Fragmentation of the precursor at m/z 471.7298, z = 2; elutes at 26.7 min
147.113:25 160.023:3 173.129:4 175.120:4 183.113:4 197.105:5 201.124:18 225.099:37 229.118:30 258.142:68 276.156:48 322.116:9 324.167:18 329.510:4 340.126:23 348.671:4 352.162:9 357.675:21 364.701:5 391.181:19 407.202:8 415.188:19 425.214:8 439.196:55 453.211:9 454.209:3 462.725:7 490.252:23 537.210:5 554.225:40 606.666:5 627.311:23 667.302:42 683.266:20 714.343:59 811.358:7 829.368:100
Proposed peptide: IDSHVDEK [confident]
Mods: none
Elemental formula: C39H63N11O16
Precursor error: -0.4 ppm
Bonds covered: 7 of 7
Observed mass: 941.445 Da
Order not fixed by the main ion series: none
Peak identities: 829.368 (y7), 258.142 (y2-H2O), 714.343 (y6), 439.196 (internal DSHV), 276.156 (y2), 667.302 (b6), 225.099 (internal SH), 229.118 (b2), 147.113 (y1), 340.126 (internal DSH), 490.252 (y4), 627.311 (y5), 357.675 (y6 2+), 415.188 (y7 2+), 391.181 (y3), 201.124 (a2), 324.167 (internal SHV), 352.162 (internal HVD), 453.211 (b4), 322.116 (internal DSH-H2O), 425.214 (a4), 811.358 (y7-H2O), 462.725 (precursor-H2O 2+), 197.105 (internal SH-CO), 348.671 (y6-H2O 2+)

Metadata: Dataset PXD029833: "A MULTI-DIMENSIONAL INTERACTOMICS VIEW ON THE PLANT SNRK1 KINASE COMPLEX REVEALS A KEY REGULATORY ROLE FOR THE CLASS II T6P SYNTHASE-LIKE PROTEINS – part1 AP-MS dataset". Biological source: Arabidopsis thaliana. Digested with trypsin.